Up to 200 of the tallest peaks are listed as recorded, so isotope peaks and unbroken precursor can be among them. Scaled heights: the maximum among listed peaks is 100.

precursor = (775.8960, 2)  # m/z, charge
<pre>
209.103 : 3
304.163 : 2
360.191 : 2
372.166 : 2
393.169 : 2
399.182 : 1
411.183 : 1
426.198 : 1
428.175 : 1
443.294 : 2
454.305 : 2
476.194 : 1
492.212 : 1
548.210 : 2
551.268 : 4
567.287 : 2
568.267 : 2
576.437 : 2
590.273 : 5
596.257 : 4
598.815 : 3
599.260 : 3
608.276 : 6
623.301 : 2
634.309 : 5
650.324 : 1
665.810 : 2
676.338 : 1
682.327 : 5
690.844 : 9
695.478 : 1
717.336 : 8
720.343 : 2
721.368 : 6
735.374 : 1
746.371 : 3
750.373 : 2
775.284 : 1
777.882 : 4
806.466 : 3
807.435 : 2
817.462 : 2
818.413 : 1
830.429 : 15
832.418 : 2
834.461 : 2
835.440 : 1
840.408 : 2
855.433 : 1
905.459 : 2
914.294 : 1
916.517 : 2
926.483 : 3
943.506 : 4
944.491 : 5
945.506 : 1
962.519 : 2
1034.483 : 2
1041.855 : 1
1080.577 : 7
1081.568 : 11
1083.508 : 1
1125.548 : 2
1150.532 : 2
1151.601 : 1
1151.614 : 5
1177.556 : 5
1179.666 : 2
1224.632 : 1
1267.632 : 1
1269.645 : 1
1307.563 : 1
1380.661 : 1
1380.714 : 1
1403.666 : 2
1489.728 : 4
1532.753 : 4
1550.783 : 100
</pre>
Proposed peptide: AVNDAHLLQYNHR
Confidence: 99%
Modifications: none; Elemental formula: C67H103N23O20; Monoisotopic mass: 1549.7750 Da; Error: +1.6 ppm; Cleavages seen: 8 of 12; From protein: Galectin-3 (Lgals3, P16110); Residues: 226-238; Species: Mus musculus; Observed mass: 1549.777 Da; Specificity: one end was not made by the enzyme; Stretches of unproven order: A1-V2, N3-D4, N11-R13
Marked peaks:
mz,ion
590.27,b(6)-H2O+
608.28,b(6)+
682.33,y(11)-NH3++
690.84,y(11)++
717.34,y(5)+
721.37,b(7)+
830.43,y(6)+
834.46,b(8)+
926.48,y(7)-NH3+
943.51,y(7)+
944.49,b(9)-H2O+
962.52,b(9)+
1080.58,y(8)+
1125.55,b(10)+
1151.61,y(9)+
1380.66,y(11)+
1550.78,prec+

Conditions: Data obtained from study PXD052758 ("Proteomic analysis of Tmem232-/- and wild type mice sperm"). The sample was obtained from Mus musculus. The proteins underwent trypsin digestion. Acquired on timsTOF Pro. The software merged each recognised isotope cluster into one peak at charge 1.